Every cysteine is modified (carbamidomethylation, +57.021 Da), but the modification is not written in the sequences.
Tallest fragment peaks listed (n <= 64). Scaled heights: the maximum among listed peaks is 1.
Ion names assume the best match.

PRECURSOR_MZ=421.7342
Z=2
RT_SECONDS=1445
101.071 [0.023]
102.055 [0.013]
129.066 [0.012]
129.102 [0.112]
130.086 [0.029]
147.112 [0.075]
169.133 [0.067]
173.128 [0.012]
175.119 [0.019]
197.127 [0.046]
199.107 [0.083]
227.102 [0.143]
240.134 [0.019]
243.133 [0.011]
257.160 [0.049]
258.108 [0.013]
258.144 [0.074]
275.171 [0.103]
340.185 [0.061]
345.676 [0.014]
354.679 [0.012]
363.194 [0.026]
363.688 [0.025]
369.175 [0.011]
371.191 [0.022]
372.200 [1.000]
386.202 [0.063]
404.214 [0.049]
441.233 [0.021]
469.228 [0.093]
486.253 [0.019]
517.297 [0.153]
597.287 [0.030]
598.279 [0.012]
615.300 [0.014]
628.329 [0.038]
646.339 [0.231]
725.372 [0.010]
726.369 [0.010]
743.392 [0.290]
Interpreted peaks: 147.112 is y1, 275.171 is y2, 404.214 is y3, 517.297 is y4, 646.339 is y5, 743.392 is y6, 372.200 is y6²⁺, 197.127 is b2, 129.102 is y1-H2O, 130.086 is y1-NH3, 257.160 is y2-H2O, 258.144 is y2-NH3, 386.202 is y3-H2O, 628.329 is y5-H2O, 726.369 is y6-NH3, 363.194 is y6-H2O²⁺, 363.688 is y6-NH3²⁺, 169.133 is a2, 199.107 is internal PE-CO, 227.102 is internal PE, 243.133 is internal EI, 258.108 is internal EQ, 340.185 is internal PEI, 371.191 is internal IEQ, 469.228 is internal PEIE, 597.287 is internal PEIEQ, 101.071 is imm(Q), 102.055 is imm(E)
Plausible peptides:
* VPEIEQK, 0.99
Formula: C37H63N9O13; Calculated monoisotopic mass: 841.4545 Da; Bond coverage: 6 of 6; Protein: ENTH domain-containing protein (Mp_6g02740, A0AAF6BMV9); Organism: Marchantia polymorpha; Residues the ladder does not order: none

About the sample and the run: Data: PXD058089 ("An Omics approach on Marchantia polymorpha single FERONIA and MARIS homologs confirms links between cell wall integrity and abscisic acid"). Sampled organism(s): Marchantia polymorpha. Conditions of this sample: run type: fraction series; material: thallus with rhizoids; pooled conditions: Tak-1, Tak-2, Mpfer-1, Mpmri-1; extract: strong cation exchange fractionation; fraction: SCX fraction 5. The proteins had been digested by trypsin. The peptide ions were fragmented by HCD; the mass spectrometer was Q Exactive Plus.